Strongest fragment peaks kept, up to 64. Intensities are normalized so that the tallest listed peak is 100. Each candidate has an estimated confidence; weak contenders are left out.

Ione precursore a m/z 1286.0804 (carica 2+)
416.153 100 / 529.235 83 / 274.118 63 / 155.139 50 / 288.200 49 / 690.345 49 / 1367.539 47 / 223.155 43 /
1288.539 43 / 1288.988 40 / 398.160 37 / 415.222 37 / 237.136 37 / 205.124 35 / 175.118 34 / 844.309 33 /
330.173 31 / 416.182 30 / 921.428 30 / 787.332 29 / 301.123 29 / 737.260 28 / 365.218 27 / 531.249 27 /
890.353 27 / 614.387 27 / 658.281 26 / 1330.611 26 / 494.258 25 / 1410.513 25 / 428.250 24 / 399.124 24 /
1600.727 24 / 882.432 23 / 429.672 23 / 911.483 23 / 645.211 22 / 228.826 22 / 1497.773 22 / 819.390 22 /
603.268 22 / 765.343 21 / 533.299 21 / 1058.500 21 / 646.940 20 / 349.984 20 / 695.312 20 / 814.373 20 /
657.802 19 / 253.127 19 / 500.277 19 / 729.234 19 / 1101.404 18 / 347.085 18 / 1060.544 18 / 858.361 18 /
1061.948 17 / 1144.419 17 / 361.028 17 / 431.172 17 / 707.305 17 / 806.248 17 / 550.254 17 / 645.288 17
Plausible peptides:
#1 DYHIEEGEEVFYQLEGDMVLR (confidence 90%)
Molecular formula: C114H167N27O39S; Calculated monoisotopic mass: 2570.1635 Da; Error: -6.7 ppm; Cleavages seen: 9 of 20
Peaks accounted for:
175.12,y1
288.20,y2
690.35,y6
819.39,y7
1060.54,y9
416.15,b3
529.24,b4
658.28,b5
787.33,b6

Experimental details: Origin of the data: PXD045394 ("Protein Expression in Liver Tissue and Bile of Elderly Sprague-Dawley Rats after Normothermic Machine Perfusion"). The sample derives from Rattus norvegicus. Recorded for this sample: strain: Sprague-Dawley; material: liver tissue. Enzyme used for proteolysis: trypsin. These spectra were measured on impact II.